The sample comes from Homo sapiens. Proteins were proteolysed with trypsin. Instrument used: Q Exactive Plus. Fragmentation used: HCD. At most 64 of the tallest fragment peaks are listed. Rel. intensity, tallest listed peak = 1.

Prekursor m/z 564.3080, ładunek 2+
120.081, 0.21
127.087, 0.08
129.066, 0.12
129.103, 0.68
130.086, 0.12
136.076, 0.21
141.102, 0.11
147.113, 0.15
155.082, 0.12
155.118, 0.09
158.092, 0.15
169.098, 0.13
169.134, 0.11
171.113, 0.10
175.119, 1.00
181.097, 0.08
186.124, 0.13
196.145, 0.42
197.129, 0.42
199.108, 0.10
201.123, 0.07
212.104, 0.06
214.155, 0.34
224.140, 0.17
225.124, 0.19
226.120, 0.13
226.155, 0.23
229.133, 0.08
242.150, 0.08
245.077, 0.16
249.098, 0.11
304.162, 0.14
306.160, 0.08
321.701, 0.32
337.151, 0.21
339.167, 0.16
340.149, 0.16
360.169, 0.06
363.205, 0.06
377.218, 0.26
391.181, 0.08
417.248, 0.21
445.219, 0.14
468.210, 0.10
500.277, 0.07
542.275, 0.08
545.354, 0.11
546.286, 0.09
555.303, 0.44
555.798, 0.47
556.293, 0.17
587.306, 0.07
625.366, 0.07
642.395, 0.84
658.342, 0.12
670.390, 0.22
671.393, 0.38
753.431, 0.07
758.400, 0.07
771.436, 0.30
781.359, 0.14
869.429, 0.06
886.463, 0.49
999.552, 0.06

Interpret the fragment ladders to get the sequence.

A neutral mass of 1126.601 Da follows from the precursor at m/z 564.3080 with charge 2+.

Reading the y ions from the C-terminus, with water plus a proton (19.018) as the start:
y1 175.119: +156.101 = R
y2 304.162: +129.043 = E
y3 417.248: +113.086 = L/I
y5 642.395: +225.147 = a mass that would fit K + P
y6 771.436: +129.041 = E
y7 886.463: +115.027 = D
y8 999.552: +113.089 = L/I
From the end of the y ladder to the whole peptide (MH+): 128.06 = Q

From these steps alone: QLDE[225.147]LER. Mass does not tell L from I, so L stands for either.

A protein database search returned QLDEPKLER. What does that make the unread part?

PK accounts for the 225.147 gap (calc. 225.148).
Its calculated mass is 1126.598 Da, and the precursor gives 1126.601.

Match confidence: very strong
Peaks accounted for:
y1-17	158.092
y1	175.119
a2	214.155
b2-18	224.140
b2-17	225.124
int. PK	226.155
b2	242.150
int. DE	245.077
y2	304.162
y5^2+	321.701
b3-18	339.167
b3-17	340.149
y6-18^2+	377.218
y3	417.248
b4-18	468.210
y8^2+	500.277
precursor-18^2+	555.303
precursor-17^2+	555.798
y5-17	625.366
y5	642.395
y6-18	753.431
y6	771.436
y7-17	869.429
y7	886.463
y8	999.552